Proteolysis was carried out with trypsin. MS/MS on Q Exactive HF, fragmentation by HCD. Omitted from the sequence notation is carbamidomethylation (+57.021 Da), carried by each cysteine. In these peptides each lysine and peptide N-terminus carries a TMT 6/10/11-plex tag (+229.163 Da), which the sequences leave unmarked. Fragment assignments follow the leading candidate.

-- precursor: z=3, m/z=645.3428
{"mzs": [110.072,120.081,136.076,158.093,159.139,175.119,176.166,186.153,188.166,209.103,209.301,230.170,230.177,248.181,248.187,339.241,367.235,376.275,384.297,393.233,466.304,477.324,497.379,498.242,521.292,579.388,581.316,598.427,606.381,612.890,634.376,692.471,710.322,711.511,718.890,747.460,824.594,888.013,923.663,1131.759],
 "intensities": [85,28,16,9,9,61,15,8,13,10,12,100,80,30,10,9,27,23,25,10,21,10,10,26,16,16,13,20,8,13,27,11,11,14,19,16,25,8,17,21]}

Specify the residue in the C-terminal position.
It is arginine (R).

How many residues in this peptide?
A total of 15 residues.

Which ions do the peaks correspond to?
175.119  y1 +R
498.242  y4 +AHD
710.322  y6 +PD
393.233  b1 +Y
521.292  b3 +AG
634.376  b4 +L
747.460  b5 +L
718.890  b11²⁺
158.093  y1-NH3
606.381  a4
110.072  immonium H
120.081  immonium F
136.076  immonium Y
230.170  whole tag

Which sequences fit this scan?
YAGLLFSSRPDAHDR 99%